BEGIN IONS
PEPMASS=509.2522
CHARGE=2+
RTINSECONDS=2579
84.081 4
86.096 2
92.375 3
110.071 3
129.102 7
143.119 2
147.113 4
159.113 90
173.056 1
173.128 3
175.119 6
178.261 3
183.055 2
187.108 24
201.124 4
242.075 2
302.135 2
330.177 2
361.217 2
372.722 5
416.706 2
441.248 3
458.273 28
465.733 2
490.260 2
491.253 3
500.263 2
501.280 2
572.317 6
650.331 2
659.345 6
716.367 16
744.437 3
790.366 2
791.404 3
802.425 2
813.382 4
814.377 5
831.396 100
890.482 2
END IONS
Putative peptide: SVN(deam)GSNPSVR
Chance of being right: 99%
Modifications: deamidation on N3 | Molecular formula: C40H68N14O17 | Mass error: +1.1 ppm | Cleavages seen: 8 of 9 | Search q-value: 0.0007 | Precursor neutral mass: 1016.490 Da
Interpreted peaks: a2 = 159.113, internal N(deam)G = 173.056, y1 = 175.119, b2 = 187.108, b3 = 302.135, y6++ = 330.177, y3 = 361.217, y4-NH3 = 441.248, y4 = 458.273, y9++ = 465.733, y5 = 572.317, y6 = 659.345, y7 = 716.367, y8-H2O = 813.382, y8-NH3 = 814.377, y8 = 831.396

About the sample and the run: The sample: organism: Saccharomyces cerevisiae. The digesting enzyme was trypsin. Fragmentation by HCD.